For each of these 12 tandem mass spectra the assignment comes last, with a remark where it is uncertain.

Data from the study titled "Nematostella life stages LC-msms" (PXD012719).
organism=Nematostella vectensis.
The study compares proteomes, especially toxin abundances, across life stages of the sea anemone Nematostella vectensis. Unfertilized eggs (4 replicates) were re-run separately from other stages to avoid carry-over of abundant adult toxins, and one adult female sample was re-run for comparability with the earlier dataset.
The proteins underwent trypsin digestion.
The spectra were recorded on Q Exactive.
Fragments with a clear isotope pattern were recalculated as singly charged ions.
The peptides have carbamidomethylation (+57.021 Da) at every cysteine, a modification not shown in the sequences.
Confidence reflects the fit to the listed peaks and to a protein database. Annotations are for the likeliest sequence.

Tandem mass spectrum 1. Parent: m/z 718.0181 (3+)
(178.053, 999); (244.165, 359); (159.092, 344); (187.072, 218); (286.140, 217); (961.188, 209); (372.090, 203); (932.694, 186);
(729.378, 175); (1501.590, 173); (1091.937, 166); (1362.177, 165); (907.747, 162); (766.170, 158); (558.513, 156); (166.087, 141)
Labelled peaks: 159.09 -> immonium W, 187.07 -> b2, 244.17 -> y2, 286.14 -> b3, 729.38 -> y6
Peptide candidates: {"DAVALCEFFAWLEQEVPK": "60%"}

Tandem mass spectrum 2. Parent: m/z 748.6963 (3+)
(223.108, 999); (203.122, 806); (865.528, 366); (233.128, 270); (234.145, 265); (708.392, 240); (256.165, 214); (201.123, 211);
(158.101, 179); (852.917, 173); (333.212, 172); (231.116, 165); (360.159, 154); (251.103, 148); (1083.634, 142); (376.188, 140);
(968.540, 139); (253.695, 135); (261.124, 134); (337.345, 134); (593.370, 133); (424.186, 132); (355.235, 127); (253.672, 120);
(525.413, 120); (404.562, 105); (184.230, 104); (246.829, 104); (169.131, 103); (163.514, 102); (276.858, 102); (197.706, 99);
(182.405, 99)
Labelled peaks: 223.11 -> a2, 234.15 -> y2, 251.10 -> b2, 333.21 -> y3, 376.19 -> int. FLD, 424.19 -> int. PYY, 593.37 -> y5, 708.39 -> y6, 968.54 -> y8
Peptide candidates: {"SYSDPYYTVAEFLDFLVSK": "90%"}
Explained intensity: 36%
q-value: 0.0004
Taxon: Nematostella vectensis
Order taken from the database: S1-Y2, S3-E11, F12-L13, F15-L16, S18-K19

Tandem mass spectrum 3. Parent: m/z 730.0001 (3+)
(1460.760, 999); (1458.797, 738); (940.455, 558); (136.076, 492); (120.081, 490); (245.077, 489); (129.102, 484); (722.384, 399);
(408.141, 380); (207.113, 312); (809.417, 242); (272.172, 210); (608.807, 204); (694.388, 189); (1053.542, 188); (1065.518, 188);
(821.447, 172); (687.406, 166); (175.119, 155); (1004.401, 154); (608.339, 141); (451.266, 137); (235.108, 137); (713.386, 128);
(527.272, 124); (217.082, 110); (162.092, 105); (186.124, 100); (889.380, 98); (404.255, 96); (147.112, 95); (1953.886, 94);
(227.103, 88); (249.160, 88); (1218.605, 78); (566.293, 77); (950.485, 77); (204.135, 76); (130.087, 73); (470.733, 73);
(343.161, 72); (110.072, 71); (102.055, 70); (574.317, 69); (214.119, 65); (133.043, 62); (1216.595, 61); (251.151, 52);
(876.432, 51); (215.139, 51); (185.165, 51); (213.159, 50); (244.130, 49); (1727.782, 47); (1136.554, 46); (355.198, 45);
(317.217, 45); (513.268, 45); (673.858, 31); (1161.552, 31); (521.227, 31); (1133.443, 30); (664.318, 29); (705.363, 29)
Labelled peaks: 102.06 -> immonium E, 120.08 -> immonium F, 129.10 -> y1-H2O, 130.09 -> y1-NH3, 133.04 -> immonium C(cam), 147.11 -> y1, 207.11 -> a2, 235.11 -> b2, 317.22 -> y3, 343.16 -> int. EVN, 355.20 -> int. PEK, 404.26 -> y4, 608.34 -> y6, 705.36 -> y7-NH3, 722.38 -> y7, 821.45 -> y8, 950.49 -> y9, 1065.52 -> y10, 1136.55 -> y11, 1727.78 -> y16, 1953.89 -> y18
Peptide candidates: {"FSPEKDSCTADEVNGFSGLK": "98%"}
Explained intensity: 31%
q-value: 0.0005
Taxon: Nematostella vectensis
Order taken from the database: F1-S2, P3-E4, K5-T9, G15-F16, G18-L19

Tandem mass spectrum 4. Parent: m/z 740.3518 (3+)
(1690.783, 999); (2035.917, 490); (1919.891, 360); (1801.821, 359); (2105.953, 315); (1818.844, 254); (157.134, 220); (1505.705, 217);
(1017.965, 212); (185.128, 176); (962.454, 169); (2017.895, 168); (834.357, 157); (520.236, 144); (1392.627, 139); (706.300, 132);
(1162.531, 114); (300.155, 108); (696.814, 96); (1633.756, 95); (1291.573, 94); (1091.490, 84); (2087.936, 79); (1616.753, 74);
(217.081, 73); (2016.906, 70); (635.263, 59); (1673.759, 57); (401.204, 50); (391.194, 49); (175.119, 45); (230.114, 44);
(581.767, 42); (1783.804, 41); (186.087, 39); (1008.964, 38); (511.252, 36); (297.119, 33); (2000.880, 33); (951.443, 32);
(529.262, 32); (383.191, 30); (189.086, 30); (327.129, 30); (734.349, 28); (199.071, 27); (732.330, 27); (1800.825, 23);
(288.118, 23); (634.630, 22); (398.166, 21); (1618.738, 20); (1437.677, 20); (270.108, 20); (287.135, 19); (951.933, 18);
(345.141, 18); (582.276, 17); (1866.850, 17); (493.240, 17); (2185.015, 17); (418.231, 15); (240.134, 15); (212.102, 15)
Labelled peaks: 157.13 -> a2, 175.12 -> y1, 185.13 -> b2, 186.09 -> int. QG, 189.09 -> int. DT-CO, 199.07 -> int. DT-H2O, 212.10 -> int. TQ-H2O, 217.08 -> int. DT, 230.11 -> int. TQ, 270.11 -> int. ADT-H2O, 287.14 -> y2-NH3, 288.12 -> int. ADT, 300.16 -> b3, 345.14 -> y6-NH3^2, 383.19 -> b4-H2O, 391.19 -> y3, 401.20 -> b4, 511.25 -> b5-H2O, 520.24 -> y4, 529.26 -> b5, 581.77 -> y10^2, 635.26 -> y5, 696.81 -> y12^2, 706.30 -> y6, 734.35 -> parent-H2O^3, 834.36 -> y7, 951.44 -> y17-H2O^2, 951.93 -> y17-NH3^2, 962.45 -> y8, 1008.96 -> y18-H2O^2, 1017.97 -> y18^2, 1091.49 -> y9, 1162.53 -> y10, 1291.57 -> y11, 1392.63 -> y12, 1505.71 -> y13, 1633.76 -> y14, 1673.76 -> y15-NH3, 1690.78 -> y15, 1800.83 -> y16-H2O, 1801.82 -> y16-NH3, 1818.84 -> y16, 1919.89 -> y17, 2016.91 -> y18-H2O, 2017.90 -> y18-NH3, 2087.94 -> y19-H2O, 2105.95 -> y19
Peptide candidates: {"LADTQGQLTEAEKQADESER": "99%"}
Explained intensity: 86%
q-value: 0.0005
Taxon: Nematostella vectensis
Order taken from the database: S18-E19

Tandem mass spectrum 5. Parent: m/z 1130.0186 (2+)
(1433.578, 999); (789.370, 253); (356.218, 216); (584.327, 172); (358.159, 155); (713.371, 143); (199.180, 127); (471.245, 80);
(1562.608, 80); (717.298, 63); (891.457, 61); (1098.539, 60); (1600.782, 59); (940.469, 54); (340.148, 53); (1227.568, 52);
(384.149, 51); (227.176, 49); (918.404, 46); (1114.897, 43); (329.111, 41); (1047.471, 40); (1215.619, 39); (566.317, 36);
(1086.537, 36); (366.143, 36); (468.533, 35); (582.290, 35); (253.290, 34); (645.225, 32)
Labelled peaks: 199.18 -> a2, 227.18 -> b2, 340.15 -> int. ELD-H2O, 356.22 -> b3, 358.16 -> int. ELD, 471.25 -> int. IELD, 566.32 -> b5-H2O, 584.33 -> b5, 717.30 -> y11^2, 789.37 -> y6, 918.40 -> y7, 1433.58 -> y11, 1562.61 -> y12
Peptide candidates: {"LIELDLEPCEEEPCTFHK": "90%"}
Explained intensity: 73%
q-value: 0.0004
Taxon: Nematostella vectensis
Order taken from the database: L4-D5, P8-E11, P13-K18

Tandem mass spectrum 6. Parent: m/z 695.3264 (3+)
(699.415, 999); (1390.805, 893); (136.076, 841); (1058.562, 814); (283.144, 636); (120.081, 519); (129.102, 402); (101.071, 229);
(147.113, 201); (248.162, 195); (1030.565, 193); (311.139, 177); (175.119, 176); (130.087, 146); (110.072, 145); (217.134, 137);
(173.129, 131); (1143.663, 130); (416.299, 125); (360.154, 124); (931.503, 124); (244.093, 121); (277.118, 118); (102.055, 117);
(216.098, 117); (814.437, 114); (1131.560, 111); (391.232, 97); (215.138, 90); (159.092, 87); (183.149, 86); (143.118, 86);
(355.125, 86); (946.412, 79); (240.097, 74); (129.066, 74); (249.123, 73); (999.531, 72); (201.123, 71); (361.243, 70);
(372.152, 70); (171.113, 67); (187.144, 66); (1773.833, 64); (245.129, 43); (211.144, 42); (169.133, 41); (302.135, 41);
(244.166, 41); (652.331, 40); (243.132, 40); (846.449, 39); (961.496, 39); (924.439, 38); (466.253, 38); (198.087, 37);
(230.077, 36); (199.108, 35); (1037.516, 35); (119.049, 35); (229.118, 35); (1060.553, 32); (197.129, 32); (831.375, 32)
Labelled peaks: 101.07 -> immonium Q, 102.06 -> immonium E, 120.08 -> immonium F, 136.08 -> immonium Y, 175.12 -> y1, 198.09 -> int. QS-H2O, 216.10 -> int. QS, 217.13 -> int. PF-CO, 244.09 -> int. DQ, 245.13 -> int. PF, 249.12 -> int. FE-CO, 277.12 -> int. FE, 283.14 -> a2, 311.14 -> b2, 360.15 -> int. PFD, 372.15 -> int. DQQ, 416.30 -> y3, 699.42 -> y6, 814.44 -> y7, 961.50 -> y8, 1058.56 -> y9, 1773.83 -> y15
Peptide candidates: {"YFEDQQSQPFDPADKIR": "90%"}
Explained intensity: 56%
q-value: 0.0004
Taxon: Nematostella vectensis
Order taken from the database: Y1-F2, E3-Q8, P12-D14, K15-I16

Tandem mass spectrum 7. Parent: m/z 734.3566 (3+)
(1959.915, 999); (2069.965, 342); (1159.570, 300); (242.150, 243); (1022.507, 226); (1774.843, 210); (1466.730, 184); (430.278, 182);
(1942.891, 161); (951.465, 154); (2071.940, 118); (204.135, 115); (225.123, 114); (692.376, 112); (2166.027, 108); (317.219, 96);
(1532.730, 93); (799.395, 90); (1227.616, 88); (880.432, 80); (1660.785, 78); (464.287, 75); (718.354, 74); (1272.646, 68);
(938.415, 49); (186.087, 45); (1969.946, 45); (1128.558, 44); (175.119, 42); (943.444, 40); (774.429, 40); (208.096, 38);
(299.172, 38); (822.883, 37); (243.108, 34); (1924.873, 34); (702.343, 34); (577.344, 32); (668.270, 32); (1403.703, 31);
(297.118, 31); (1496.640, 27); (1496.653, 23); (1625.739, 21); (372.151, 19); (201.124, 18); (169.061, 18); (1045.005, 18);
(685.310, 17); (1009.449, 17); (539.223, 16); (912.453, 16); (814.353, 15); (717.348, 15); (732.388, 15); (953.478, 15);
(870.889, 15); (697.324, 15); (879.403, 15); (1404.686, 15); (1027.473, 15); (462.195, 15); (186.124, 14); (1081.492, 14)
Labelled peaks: 186.09 -> int. QG, 186.12 -> y2-H2O, 204.14 -> y2, 225.12 -> b2-NH3, 242.15 -> b2, 243.11 -> int. QN, 299.17 -> b3, 317.22 -> y3, 372.15 -> int. NQE, 464.29 -> y4, 702.34 -> y12^2, 879.40 -> y15-NH3^2, 880.43 -> y7, 943.44 -> y16-NH3^2, 951.47 -> y8, 1022.51 -> y9, 1159.57 -> y10, 1272.65 -> y11, 1403.70 -> y12, 1532.73 -> y13, 1660.79 -> y14, 1774.84 -> y15, 1942.89 -> y17-NH3, 1959.92 -> y17, 2069.97 -> y18-H2O
Peptide candidates: {"IQGQNQEMLHAACQQFLGK": "99%"}
Explained intensity: 68%
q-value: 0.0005
Taxon: Nematostella vectensis
Order taken from the database: I1-Q2, C13-Q15, G18-K19

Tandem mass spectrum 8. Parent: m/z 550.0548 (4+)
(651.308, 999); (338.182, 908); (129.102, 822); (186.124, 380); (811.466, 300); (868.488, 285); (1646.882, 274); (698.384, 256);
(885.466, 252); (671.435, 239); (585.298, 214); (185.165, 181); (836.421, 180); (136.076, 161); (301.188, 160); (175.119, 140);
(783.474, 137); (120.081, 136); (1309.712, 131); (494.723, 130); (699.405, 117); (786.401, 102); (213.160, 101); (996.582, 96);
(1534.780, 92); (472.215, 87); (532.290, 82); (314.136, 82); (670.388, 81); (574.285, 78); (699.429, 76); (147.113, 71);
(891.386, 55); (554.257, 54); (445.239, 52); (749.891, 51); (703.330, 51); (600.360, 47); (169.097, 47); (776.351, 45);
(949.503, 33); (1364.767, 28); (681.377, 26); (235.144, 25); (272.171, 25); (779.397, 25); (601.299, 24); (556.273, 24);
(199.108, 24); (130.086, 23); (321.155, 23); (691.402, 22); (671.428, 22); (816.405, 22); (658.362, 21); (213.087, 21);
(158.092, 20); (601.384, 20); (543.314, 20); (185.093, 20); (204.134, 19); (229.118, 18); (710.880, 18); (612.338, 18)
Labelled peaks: 120.08 -> immonium F, 129.10 -> y1-H2O, 130.09 -> y1-NH3, 147.11 -> y1, 186.12 -> y2-H2O, 204.13 -> y2, 301.19 -> y3, 445.24 -> y5, 556.27 -> y6-H2O, 574.29 -> y6, 600.36 -> b5, 671.44 -> a6, 691.40 -> b12^2, 699.43 -> b6, 703.33 -> y7, 749.89 -> y14^2, 816.41 -> y8, 1364.77 -> b12-NH3
Peptide candidates: {"FKRPAVPTKVEQLEEGSPGK": "90%"}
Explained intensity: 28%
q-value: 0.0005
Taxon: Nematostella vectensis
Order taken from the database: F1-A5, P7-Q12, G16-S17

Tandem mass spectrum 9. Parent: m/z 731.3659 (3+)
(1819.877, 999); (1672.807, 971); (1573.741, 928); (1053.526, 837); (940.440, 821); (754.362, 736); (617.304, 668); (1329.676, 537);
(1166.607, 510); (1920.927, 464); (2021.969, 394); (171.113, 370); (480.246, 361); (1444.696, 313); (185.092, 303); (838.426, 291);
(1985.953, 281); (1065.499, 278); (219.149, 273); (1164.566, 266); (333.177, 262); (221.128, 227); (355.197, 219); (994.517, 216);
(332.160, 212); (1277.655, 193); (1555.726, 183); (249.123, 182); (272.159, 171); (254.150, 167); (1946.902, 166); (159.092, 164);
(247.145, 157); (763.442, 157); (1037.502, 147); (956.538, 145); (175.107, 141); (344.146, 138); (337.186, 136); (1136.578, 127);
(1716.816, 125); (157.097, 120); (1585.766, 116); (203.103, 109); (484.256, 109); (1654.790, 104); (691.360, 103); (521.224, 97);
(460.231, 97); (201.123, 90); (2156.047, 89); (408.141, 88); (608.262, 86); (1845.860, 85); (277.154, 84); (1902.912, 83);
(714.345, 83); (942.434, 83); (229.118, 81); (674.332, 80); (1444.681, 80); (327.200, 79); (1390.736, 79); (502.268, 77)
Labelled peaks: 159.09 -> immonium W, 171.11 -> b2, 175.11 -> int. TT-CO, 185.09 -> int. TT-H2O, 201.12 -> int. VE-CO, 203.10 -> int. TT, 219.15 -> int. FV-CO, 221.13 -> int. TF-CO, 229.12 -> int. VE, 247.15 -> int. FV, 249.12 -> int. TF, 254.15 -> b3-H2O, 272.16 -> b3, 277.15 -> int. YL, 333.18 -> y3, 344.15 -> int. VED, 355.20 -> b4-H2O, 408.14 -> int. EDY, 480.25 -> y4, 502.27 -> b5-H2O, 521.22 -> int. EDYL, 617.30 -> y5, 714.35 -> y11-NH3^2, 754.36 -> y6, 940.44 -> y7, 1053.53 -> y8, 1166.61 -> y9, 1329.68 -> y10, 1444.70 -> y11, 1555.73 -> y12-H2O, 1573.74 -> y12, 1654.79 -> y13-H2O, 1672.81 -> y13, 1819.88 -> y14, 1902.91 -> y15-H2O, 1920.93 -> y15, 2021.97 -> y16
Peptide candidates: {"GLTTFVEDYLLWHHFGEK": "99%"}
Explained intensity: 76%
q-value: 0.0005
Taxon: Nematostella vectensis
Order taken from the database: G1-L2, G16-K18

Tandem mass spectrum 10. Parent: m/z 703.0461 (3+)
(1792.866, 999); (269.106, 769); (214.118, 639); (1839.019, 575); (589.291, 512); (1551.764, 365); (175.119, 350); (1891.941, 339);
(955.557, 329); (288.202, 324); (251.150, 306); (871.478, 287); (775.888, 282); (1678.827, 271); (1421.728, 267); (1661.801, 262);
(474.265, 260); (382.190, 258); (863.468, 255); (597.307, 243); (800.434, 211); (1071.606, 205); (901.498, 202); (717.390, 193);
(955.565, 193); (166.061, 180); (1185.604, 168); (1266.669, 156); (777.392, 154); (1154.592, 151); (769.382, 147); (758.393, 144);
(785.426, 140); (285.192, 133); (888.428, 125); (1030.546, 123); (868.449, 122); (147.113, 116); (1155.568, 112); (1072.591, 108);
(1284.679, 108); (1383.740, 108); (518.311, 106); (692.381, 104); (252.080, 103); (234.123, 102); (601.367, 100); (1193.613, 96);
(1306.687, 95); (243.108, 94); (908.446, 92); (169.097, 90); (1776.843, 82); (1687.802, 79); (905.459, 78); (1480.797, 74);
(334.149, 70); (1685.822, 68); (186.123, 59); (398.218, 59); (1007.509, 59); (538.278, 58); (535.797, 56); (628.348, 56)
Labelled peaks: 175.12 -> y1, 269.11 -> b2, 288.20 -> y2, 382.19 -> b3, 535.80 -> y9^2, 538.28 -> b5, 601.37 -> y5, 692.38 -> y12^2, 785.43 -> y14^2, 863.47 -> y16^2, 955.56 -> y8, 1185.60 -> y10, 1266.67 -> y11-H2O, 1284.68 -> y11, 1383.74 -> y12, 1839.02 -> y17
Peptide candidates: {"MHLGVSVVVDDPEKLEAIR": "99%"}
Explained intensity: 30%
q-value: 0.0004
Taxon: Nematostella vectensis
Order taken from the database: M1-H2, G4-V5, S6-V7, P12-K14, L15-A17

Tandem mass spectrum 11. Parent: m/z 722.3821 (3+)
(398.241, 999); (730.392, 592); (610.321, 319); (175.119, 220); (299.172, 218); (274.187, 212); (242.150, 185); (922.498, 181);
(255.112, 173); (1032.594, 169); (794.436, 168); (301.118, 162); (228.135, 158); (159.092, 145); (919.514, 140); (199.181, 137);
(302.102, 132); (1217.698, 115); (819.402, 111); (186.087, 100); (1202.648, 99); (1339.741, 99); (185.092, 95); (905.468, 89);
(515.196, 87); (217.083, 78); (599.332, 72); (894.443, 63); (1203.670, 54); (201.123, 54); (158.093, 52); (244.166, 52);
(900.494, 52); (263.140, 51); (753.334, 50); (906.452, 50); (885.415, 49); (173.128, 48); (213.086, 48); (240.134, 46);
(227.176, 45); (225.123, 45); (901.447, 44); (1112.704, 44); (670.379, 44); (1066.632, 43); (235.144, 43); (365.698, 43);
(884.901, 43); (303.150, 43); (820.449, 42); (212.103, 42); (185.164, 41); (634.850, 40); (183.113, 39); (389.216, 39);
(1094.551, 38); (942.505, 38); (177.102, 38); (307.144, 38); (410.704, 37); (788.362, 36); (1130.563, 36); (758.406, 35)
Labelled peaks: 228.14 -> b2, 244.17 -> y2, 389.22 -> y8-NH3^2, 398.24 -> y4, 610.32 -> y6, 788.36 -> b7, 794.44 -> y8, 901.45 -> b8, 905.47 -> y9-NH3, 922.50 -> y9, 1130.56 -> b10
Peptide candidates: {"LNMTQEAIQTLQALPDPGPK": "90%"}
Explained intensity: 31%
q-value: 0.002
Taxon: Nematostella vectensis
Order taken from the database: L1-N2, M3-A7, Q9-T10, A13-L14, P15-D16, P17-G18, P19-K20

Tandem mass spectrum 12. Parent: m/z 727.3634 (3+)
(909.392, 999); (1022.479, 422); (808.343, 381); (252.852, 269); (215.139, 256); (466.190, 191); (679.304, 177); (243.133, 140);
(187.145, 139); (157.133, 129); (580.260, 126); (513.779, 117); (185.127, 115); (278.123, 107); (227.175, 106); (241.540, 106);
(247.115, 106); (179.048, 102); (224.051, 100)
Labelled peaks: 215.14 -> a2, 227.18 -> int. IL, 243.13 -> b2, 466.19 -> y3, 679.30 -> y5, 808.34 -> y6, 909.39 -> y7, 1022.48 -> y8
Peptide candidates: {"LETAADMIVTILTENVCMR": "90%"}
Explained intensity: 65%
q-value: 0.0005
Taxon: Nematostella vectensis
Order taken from the database: L1-E2, T3-I11, N15-V16, C17-R19